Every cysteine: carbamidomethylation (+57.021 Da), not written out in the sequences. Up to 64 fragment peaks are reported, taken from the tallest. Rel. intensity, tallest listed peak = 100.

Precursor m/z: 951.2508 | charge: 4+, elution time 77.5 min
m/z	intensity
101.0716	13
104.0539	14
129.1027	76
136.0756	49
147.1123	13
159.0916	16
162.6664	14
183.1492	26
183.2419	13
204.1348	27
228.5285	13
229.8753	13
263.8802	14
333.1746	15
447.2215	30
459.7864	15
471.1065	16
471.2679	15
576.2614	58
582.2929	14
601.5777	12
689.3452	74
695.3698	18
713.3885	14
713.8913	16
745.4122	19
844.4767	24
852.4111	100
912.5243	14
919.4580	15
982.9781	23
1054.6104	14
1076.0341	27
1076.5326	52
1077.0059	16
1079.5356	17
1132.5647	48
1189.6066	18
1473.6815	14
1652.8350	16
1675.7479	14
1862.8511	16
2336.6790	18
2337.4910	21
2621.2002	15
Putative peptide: VKTSTVDLPIENQLLWQIDREMLNLYIENEGK
Probability: 90%
Close rivals: none in contention
Modified residues: none
Formula: C169H273N43O54S
Theoretical neutral mass: 3800.9659 Da
Precursor error: +2.2 ppm
Protein: Heat shock 70 kDa protein 4 (HSPA4, P34932)
Observed mass: 3800.974 Da
Fragment annotation:
147.1123 y1
204.1348 y2
333.1746 y3
447.2215 y4
576.2614 y5
689.3452 y6
852.4111 y7
1079.5356 y9
982.9781 y16 2+
1076.0341 y17 2+
1132.5647 y18 2+
844.4767 b8
471.2679 b9 2+
1054.6104 b10
713.3885 b13 2+
129.1027 y1-H2O
695.3698 int PIENQL
101.0716 imm. Q
104.0539 imm. M
136.0756 imm. Y
159.0916 imm. W
713.8913 b13 2+ isotope
1076.5326 y17 2+ isotope

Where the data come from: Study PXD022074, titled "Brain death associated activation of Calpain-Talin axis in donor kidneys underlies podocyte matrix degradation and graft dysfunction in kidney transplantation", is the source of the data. Sample species: Homo sapiens. Sample details: run type: fraction series; material: kidney cortex biopsy, pooled; fraction: gel slice 07. Digestion of the proteins employed trypsin. The instrument was Q Exactive HF.